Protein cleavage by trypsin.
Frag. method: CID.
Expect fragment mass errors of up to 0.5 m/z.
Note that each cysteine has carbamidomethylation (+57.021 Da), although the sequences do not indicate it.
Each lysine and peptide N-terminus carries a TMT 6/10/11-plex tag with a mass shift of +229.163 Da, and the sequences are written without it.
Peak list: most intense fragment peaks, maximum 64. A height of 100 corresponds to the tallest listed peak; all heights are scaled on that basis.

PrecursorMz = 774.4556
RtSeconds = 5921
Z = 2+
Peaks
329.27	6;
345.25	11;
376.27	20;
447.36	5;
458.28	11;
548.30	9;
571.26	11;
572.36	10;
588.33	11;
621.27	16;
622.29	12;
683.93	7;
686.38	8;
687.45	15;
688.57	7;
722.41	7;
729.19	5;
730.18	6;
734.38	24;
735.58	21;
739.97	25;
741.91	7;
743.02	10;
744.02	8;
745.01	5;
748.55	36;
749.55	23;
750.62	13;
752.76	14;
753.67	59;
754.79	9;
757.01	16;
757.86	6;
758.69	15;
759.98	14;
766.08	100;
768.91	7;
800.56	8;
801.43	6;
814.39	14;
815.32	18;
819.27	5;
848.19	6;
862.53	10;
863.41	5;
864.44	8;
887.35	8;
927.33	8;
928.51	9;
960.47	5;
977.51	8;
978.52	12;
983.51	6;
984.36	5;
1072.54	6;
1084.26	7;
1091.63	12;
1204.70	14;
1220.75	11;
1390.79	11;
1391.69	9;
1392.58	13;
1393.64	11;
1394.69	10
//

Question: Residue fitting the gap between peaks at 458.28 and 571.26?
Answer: Difference 112.98, in line with leucine or isoleucine (L/I) (residue mass 113.08).

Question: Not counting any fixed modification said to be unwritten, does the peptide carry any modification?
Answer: No modifications to list.

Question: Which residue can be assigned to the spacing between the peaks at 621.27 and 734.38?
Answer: Subtraction gives 113.11, which matches the residue mass of leucine or isoleucine (L/I) (113.08).

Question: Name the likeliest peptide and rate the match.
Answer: DLLNELGSTK
Confidence in the match: 0.99
Next best: none in contention

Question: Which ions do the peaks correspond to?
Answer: 345.25 b1, 376.27 y1, 458.28 b2, 571.26 b3, 621.27 y4, 734.38 y5, 814.39 b5, 927.33 b6, 960.47 y7-NH3, 977.51 y7, 1072.54 y8-H2O

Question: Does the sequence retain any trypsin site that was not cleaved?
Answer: The peptide contains none.

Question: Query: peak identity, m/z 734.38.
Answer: Peak m/z 734.38 -> y5: the last 5 residues (LGSTK), charge 1+.

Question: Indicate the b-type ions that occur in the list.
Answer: b1, b2, b3, b5 and b6.